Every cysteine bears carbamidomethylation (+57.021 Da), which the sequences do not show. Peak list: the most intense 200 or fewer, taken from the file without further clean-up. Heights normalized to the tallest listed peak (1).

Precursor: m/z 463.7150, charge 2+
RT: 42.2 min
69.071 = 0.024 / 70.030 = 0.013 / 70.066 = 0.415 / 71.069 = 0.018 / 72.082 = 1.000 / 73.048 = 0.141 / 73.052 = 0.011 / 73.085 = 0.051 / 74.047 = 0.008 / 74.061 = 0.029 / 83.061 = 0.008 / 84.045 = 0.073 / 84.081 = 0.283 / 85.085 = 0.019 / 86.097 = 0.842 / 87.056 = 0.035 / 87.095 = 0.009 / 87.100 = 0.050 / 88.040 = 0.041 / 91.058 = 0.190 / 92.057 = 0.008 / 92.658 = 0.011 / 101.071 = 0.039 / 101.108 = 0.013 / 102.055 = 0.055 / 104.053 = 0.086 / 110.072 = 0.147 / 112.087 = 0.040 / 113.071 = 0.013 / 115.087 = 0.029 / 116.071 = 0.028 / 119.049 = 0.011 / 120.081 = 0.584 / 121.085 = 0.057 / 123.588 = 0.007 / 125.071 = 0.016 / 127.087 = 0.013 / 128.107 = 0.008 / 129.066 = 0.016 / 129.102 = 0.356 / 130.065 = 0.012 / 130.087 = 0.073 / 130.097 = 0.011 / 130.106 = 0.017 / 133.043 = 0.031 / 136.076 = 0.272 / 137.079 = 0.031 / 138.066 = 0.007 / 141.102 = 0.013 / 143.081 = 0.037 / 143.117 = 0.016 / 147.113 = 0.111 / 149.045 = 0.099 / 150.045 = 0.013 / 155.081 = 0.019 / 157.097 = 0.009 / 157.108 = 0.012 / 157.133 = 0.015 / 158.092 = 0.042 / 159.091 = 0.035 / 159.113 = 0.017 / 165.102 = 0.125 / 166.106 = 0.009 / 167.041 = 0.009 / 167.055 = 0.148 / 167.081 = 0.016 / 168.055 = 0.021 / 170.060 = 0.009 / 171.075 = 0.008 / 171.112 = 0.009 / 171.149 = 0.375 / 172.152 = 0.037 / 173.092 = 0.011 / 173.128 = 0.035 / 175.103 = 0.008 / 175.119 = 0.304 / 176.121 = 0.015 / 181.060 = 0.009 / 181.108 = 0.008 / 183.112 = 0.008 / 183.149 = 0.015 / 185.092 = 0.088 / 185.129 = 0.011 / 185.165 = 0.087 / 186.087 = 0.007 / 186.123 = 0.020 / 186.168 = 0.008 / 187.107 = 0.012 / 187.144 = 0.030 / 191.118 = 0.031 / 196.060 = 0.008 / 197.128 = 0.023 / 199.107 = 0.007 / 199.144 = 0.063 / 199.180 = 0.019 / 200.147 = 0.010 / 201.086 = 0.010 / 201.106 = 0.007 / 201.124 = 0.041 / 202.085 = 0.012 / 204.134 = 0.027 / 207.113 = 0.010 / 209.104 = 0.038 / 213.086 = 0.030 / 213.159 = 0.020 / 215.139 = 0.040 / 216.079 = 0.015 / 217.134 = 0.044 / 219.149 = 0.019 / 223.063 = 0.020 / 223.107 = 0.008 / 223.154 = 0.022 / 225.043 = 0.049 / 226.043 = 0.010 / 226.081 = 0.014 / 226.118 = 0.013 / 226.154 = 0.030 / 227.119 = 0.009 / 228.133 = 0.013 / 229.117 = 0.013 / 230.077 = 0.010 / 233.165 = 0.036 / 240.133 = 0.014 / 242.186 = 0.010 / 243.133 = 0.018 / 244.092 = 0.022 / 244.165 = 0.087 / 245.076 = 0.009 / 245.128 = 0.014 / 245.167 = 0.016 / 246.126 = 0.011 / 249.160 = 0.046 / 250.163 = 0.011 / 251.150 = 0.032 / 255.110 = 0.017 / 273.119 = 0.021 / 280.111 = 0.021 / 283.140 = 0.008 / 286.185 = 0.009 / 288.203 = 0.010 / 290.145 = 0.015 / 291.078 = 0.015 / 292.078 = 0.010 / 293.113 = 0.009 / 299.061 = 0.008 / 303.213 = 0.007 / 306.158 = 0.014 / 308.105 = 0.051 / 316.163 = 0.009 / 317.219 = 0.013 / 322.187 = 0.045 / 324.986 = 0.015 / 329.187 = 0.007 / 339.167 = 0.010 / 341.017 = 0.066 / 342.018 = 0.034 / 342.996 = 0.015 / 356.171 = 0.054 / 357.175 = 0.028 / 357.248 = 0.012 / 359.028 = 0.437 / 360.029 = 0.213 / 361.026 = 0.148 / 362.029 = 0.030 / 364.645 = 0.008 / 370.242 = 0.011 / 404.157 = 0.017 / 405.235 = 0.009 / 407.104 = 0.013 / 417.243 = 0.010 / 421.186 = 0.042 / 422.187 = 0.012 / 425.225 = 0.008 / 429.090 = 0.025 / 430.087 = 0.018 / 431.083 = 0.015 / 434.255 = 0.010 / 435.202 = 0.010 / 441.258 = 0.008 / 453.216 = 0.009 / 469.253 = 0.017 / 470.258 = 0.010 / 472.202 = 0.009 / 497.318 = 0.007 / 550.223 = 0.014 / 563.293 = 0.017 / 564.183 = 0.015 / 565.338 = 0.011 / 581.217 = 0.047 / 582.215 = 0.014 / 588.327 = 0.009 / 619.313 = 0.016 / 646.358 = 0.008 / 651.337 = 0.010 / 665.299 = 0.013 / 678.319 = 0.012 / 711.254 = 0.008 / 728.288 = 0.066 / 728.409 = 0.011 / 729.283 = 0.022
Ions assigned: {"175.119": "y1+", "290.145": "y2+", "421.186": "y3+", "581.217": "y4+", "728.288": "y5+", "364.645": "y5++", "199.144": "b2+", "157.108": "y1-H2O+", "158.092": "y1-NH3+", "273.119": "y2-NH3+", "404.157": "y3-NH3+", "711.254": "y5-NH3+", "171.149": "a2+", "407.104": "int(CMD)", "72.082": "imm V", "88.040": "imm D", "104.053": "imm M", "112.087": "imm R-NH3", "120.081": "imm F", "133.043": "imm C(cam)", "73.085": "imm V M+1", "121.085": "imm F M+1", "172.152": "a2+ M+1", "176.121": "y1+ M+1", "200.147": "b2+ M+1", "422.187": "y3+ M+1", "582.215": "y4+ M+1"}
First choice: VVFCMDR
Match probability: 0.98
Mods: only the fixed ones
Molecular formula: C39H63N11O11S2
Theoretical neutral mass: 925.4150 Da
Error: +0.5 ppm
Share of listed intensity explained: 30%
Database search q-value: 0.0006
From protein: DnaJ homolog subfamily C member 7 (DNAJC7, Q99615)
Protein's organism: Homo sapiens
Measured neutral mass: 925.415 Da

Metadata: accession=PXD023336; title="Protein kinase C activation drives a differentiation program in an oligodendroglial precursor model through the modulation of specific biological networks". Sample species: Homo sapiens. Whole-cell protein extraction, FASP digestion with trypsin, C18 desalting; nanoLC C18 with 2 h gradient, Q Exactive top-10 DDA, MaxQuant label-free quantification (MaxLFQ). Conditions of this sample: strain: MO3.13 oligodendroglial cell line; material: cells; treatment: untreated control; medium: DMEM high glucose with 10% FBS. Proteins were subjected to digestion with trypsin. For these measurements the instrument was Q Exactive and fragmentation was done by HCD.